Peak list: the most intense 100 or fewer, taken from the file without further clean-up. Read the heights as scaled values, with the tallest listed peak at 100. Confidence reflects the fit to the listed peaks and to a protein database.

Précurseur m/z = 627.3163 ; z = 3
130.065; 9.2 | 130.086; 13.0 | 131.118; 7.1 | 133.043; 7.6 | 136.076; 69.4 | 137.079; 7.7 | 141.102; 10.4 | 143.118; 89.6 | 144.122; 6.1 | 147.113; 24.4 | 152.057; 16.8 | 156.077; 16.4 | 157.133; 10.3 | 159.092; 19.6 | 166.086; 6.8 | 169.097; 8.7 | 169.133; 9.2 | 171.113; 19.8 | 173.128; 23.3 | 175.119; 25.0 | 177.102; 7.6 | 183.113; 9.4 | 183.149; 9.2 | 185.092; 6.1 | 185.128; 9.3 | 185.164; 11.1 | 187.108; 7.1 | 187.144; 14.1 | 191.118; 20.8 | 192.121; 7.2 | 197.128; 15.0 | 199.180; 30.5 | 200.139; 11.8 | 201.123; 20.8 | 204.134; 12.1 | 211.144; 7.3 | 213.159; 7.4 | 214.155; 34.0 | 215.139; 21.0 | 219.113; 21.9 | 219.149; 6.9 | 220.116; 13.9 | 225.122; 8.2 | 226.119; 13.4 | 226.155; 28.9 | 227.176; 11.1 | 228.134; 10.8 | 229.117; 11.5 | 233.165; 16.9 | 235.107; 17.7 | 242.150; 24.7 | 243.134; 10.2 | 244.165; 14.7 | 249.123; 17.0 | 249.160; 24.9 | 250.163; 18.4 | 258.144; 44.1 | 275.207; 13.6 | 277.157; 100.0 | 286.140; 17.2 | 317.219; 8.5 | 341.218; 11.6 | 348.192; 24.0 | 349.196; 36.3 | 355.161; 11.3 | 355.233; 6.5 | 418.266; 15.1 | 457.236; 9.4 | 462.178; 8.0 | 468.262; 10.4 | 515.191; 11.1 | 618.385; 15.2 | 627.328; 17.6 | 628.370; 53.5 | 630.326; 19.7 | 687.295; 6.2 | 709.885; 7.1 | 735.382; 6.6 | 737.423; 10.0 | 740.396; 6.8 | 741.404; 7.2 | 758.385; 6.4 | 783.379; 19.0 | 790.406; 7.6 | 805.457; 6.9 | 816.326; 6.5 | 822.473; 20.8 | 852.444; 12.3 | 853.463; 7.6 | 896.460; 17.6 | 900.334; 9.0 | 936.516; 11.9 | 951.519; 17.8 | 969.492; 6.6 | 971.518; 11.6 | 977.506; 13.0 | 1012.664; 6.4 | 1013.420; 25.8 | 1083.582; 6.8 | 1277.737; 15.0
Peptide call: [Carbamidomethyl]-LMC[Carbamidomethyl]PQEIVDYIADKK (prob. 0.75)
Assigned peaks: 147.11 -> y1; 275.21 -> y2; 737.42 -> y6; 852.44 -> y7; 951.52 -> y8; 709.89 -> y12^2; 171.11 -> b1; 462.18 -> b3; 687.30 -> b5; 816.33 -> b6; 130.09 -> y1-NH3; 187.11 -> y3-NH3^2; 143.12 -> a1; 133.04 -> immonium C(cam); 136.08 -> immonium Y; 137.08 -> immonium Y 13C; 144.12 -> a1 13C

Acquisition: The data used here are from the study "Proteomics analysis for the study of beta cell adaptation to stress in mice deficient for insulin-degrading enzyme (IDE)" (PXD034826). Taxon: Mus musculus. Recorded for this sample: strain: NOD; material: pancreatic islets. Enzymatic digestion was performed using trypsin. Instrument | timsTOF. The software merged each recognised isotope cluster into one peak at charge 1.